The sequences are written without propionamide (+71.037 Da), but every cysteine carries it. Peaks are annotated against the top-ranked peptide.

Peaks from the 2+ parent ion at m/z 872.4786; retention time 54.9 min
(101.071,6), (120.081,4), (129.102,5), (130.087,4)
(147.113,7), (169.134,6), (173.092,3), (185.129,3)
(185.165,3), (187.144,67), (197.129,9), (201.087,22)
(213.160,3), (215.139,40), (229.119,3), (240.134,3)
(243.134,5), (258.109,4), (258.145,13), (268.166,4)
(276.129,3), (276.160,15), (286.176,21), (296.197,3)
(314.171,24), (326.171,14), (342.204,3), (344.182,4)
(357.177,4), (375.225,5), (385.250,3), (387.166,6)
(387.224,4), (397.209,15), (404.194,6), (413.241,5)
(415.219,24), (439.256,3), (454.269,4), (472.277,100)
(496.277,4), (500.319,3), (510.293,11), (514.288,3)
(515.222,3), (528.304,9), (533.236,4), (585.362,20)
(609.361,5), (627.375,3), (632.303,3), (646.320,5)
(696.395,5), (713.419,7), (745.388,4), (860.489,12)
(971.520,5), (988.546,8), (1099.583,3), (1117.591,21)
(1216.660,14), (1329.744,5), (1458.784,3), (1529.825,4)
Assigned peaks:
immonium Q	101.071
immonium F	120.081
y1-H2O	129.102
y1-NH3	130.087
y1	147.113
internal AE-CO	173.092
internal IA	185.129
internal LV-CO	185.165
a2	187.144
b2-H2O	197.129
internal AE	201.087
internal LV	213.160
b2	215.139
internal VE	229.119
internal EL	243.134
internal EQ	258.109
y2-H2O	258.145
b3-H2O	268.166
b3	286.176
internal IAE	314.171
internal PVE	326.171
internal ELV	342.204
internal VEQ	357.177
y3	375.225
a4	387.224
b4-H2O	397.209
internal QFQ	404.194
internal AELV	413.241
b4	415.219
internal LPVE	439.256
y4-H2O	454.269
y4	472.277
b5-H2O	510.293
b5	528.304
internal EQFQ	533.236
y5	585.362
b6-H2O	609.361
b6	627.375
y6-NH3	696.395
y6	713.419
y7	860.489
y8-NH3	971.520
y8	988.546
y9-H2O	1099.583
y9	1117.591
y10	1216.660
y11	1329.744
y12	1458.784
y13	1529.825
Call: TIAELVEQFQLPVEK (secure)
Formula: C80H130N18O25
Monoisotopic mass: 1742.9455 Da
Matched intensity: 89%
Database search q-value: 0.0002
Observed mass: 1742.943 Da
Order not shown by the fragments: T1-I2, V13-E14

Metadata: Protease: trypsin. The instrument in this experiment was Q Exactive.